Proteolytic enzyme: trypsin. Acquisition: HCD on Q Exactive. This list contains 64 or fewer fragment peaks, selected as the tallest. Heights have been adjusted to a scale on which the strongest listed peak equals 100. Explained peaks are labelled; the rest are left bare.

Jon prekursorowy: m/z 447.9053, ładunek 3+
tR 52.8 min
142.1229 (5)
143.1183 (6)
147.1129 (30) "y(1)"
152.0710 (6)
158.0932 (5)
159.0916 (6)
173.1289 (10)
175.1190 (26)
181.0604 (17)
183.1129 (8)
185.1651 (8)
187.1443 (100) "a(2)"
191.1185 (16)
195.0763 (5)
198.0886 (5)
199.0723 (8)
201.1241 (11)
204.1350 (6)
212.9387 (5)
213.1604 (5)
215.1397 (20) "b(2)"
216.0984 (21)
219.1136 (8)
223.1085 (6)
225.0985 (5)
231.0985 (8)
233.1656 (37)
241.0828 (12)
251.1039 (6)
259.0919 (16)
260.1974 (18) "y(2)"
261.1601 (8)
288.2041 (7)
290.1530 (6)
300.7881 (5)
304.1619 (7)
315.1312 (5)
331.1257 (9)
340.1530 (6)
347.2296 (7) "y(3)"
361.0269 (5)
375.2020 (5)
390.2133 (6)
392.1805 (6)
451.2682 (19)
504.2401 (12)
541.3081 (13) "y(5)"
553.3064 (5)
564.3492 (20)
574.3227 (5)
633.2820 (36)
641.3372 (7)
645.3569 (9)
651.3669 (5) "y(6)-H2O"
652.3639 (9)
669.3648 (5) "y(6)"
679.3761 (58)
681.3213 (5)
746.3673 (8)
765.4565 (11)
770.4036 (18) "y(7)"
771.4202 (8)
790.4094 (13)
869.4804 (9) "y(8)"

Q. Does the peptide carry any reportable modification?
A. No, nothing to report.

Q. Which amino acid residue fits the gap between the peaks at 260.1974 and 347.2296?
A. The observed gap, 87.0322, agrees with the residue mass of serine (S), 87.0320.

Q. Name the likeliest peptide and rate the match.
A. TLEEVTQGHSLK - 99%

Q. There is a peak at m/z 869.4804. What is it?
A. m/z 869.4804 is y(8): the last 8 residues (VTQGHSLK), charge 1+.

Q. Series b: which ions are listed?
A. b2.

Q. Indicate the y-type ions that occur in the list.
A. y1, y2, y3, y5, y6, y7 and y8.